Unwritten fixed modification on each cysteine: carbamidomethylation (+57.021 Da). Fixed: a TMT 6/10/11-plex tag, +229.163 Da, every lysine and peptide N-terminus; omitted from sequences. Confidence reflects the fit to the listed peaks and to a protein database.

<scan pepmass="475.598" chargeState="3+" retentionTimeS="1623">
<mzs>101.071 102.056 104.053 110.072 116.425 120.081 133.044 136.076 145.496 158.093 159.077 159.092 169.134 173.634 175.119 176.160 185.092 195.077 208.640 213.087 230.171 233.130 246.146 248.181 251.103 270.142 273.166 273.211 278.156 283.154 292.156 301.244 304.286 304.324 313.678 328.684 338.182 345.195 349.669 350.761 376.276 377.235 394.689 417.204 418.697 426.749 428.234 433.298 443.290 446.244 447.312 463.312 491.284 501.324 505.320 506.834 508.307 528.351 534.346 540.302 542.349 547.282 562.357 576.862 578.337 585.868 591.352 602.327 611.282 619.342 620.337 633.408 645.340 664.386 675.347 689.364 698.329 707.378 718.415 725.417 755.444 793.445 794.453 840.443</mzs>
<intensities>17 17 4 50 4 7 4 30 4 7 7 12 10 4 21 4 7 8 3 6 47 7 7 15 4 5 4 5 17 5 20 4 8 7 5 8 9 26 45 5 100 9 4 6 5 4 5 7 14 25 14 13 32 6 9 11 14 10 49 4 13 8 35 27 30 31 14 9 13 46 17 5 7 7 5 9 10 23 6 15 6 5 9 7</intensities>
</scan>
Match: FNQVESDK, 0.95
Elemental formula: C57[13C]8H103N13[15N]2O20
Explained intensity: 30%
Backbone bonds with an ion: 6 of 7
Protein's organism: Rattus norvegicus
Fragment annotation:
ion	m/z
imm Q	101.071
imm E	102.056
imm F	120.081
cleaved tag	230.171
y1	376.276
b1	377.235
b2	491.284
y3	578.337
a3	591.352
b3	619.342
y4-H2O	689.364
y4	707.378
b4	718.415

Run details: Derived from Rattus norvegicus. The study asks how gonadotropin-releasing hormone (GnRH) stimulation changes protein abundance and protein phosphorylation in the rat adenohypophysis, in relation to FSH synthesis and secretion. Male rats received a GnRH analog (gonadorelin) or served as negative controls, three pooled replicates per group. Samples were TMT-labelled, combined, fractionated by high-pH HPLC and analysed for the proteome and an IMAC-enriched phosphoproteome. Sample details: material: adenohypophysis; multiplexed conditions: negative control and GnRH (gonadorelin) treated. Proteolysis was carried out with trypsin. How were the spectra acquired? On Q Exactive HF, using HCD.